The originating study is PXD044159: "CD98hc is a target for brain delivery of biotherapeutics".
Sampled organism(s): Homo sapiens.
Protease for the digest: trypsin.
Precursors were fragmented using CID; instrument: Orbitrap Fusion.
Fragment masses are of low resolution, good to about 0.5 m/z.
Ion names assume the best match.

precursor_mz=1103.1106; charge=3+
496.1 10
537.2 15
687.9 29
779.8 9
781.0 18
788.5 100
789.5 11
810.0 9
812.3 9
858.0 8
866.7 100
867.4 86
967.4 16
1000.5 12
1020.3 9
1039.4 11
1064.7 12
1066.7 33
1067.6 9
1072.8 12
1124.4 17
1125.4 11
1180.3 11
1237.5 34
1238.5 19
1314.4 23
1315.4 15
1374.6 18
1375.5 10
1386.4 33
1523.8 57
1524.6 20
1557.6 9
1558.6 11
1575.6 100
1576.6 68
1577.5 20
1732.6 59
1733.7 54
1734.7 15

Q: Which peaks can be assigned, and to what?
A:
| m/z | ion |
|---|---|
| 1575.6 | y13 |
| 788.5 | y13^2+ |
| 866.7 | b12^2+ |
| 1576.6 | y13 isotope |
| 1732.6 | b12 |
| 1523.8 | b23^2+ |
| 1733.7 | b12 isotope |
| 1237.5 | b8 |
| 1386.4 | b21^2+ |
| 687.9 | b9^2+ |
| 1238.5 | b8 isotope |
| 781.0 | b10^2+ |
| 1374.6 | b9 |
| 1124.4 | b7 |
| 967.4 | y16^2+ or a6 |
| 537.2 | y4 |
| 1000.5 | b15^2+ |
| 1064.7 | b16^2+ |
| 1125.4 | b7 isotope |
| 1180.3 | y9 |
| 1375.5 | b9 isotope |
| 779.8 | y13-NH3^2+ or y13-H2O^2+ |
| 812.3 | y6 |
| 1020.3 | y8 |
| 858.0 | b12-H2O^2+ |

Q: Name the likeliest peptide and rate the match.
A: {"(tmt)-TC(cam)SEC(cam)QELHWGDPGLQC(cam)HAC(cam)DC(cam)DSR": "near certain, 99%"}

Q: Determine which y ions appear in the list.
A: y4, y6, y8, y9 and y13.

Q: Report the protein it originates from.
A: Laminin subunit beta-2 (LAMB2, P55268), residues 1124 to 1148.